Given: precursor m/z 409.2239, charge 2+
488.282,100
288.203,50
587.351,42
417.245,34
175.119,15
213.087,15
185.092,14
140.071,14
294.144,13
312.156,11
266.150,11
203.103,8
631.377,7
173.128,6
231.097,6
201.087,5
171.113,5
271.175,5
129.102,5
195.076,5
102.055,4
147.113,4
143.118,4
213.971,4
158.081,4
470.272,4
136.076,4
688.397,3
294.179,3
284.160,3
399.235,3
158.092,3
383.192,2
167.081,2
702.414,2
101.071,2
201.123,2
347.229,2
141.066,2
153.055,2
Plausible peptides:
#1 ETVAELR - 90%
#2 TEVAELR - 10%
The evidence is split between these peptides.
Mods: none
Molecular formula: C34H60N10O13
Calculated monoisotopic mass: 816.4341 Da
Bond coverage: 6 of 6
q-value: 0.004
Taxon: Homo sapiens
Neutral mass: 816.433 Da
Peaks accounted for for the leading candidate:
488.282,100 "y4"
288.203,50 "y2"
587.351,42 "y5"
417.245,34 "y3"
175.119,15 "y1"
213.087,15 "b2-H2O"
185.092,14 "unassigned"
140.071,14 "unassigned"
294.144,13 "unassigned"
312.156,11 "b3-H2O"
266.150,11 "unassigned"
203.103,8 "a2"
631.377,7 "unassigned"
173.128,6 "int. TV-CO"
231.097,6 "b2"
201.087,5 "int. AE"
171.113,5 "int. VA"
271.175,5 "y2-NH3"
129.102,5 "unassigned"
195.076,5 "unassigned"
102.055,4 "a1"
147.113,4 "unassigned"
143.118,4 "int. VA-CO"
213.971,4 "unassigned"
158.081,4 "unassigned"
470.272,4 "y4-H2O"
136.076,4 "unassigned"
688.397,3 "y6"
294.179,3 "y5^2"
284.160,3 "unassigned"
399.235,3 "y3-H2O"
158.092,3 "y1-NH3"
383.192,2 "b4-H2O"
167.081,2 "unassigned"
702.414,2 "unassigned"
101.071,2 "unassigned"
201.123,2 "int. TV"
347.229,2 "unassigned"
141.066,2 "unassigned"
153.055,2 "unassigned"

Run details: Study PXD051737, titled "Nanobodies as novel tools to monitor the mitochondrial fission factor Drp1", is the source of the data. Organism of origin: Homo sapiens. Experimental condition: strain: U2OS; material: cell lysate pull-down (bound fraction); extract: nanotrap immunoprecipitation. The protease here was trypsin. Instrument for these spectra: Q Exactive HF. Where isotope peaks gave a fragment's charge, it was converted to its singly charged m/z.